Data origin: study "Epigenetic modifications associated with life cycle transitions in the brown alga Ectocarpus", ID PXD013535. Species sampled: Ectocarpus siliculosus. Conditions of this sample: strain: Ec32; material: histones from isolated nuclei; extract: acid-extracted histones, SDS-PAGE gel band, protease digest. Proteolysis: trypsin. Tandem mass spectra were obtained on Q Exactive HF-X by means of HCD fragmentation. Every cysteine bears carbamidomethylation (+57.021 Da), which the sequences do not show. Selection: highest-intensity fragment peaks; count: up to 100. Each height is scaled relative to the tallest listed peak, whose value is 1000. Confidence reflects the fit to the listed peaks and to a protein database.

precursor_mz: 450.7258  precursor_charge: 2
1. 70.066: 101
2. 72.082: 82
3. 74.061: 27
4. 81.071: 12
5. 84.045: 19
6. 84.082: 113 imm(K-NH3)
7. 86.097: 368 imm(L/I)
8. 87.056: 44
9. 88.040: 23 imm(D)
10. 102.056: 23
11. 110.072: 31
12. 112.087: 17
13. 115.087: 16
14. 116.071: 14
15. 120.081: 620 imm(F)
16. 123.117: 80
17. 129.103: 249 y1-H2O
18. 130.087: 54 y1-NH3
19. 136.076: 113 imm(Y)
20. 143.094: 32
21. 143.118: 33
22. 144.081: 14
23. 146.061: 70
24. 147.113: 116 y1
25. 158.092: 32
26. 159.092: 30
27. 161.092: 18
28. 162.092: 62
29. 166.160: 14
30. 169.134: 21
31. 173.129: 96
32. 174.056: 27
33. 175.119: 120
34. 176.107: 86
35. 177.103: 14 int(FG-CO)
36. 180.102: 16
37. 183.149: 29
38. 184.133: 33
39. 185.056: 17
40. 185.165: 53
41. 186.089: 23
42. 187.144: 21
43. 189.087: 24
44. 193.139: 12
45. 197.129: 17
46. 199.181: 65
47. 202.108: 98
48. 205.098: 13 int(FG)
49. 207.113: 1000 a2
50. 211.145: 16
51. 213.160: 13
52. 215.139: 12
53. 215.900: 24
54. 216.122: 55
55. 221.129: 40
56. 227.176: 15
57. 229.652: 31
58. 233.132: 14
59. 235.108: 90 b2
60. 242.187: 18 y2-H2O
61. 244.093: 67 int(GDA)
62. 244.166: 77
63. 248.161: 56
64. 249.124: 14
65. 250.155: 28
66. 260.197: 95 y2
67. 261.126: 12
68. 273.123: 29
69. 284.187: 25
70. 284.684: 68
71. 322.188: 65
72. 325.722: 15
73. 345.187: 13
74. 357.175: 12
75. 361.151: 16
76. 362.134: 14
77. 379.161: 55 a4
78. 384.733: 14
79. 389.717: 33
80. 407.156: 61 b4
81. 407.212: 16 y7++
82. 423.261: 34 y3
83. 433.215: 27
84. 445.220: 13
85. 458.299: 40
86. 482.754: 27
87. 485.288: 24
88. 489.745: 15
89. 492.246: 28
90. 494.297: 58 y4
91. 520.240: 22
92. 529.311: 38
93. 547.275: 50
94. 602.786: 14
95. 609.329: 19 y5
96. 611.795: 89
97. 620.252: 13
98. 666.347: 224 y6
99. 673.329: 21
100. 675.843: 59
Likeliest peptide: SFGDAYLK
P(correct): 0.99
Not ruled out: none in contention
Mods: none
Calculated monoisotopic mass: 899.4389 Da
Precursor mass error: -2.0 ppm
Explained intensity: 56%
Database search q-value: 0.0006
From protein: PPM-type phosphatase domain-containing protein (Esi_0136_0048, D7FJS4)
Location: 303-310
Observed mass: 899.437 Da
Residues whose order the peaks leave open: none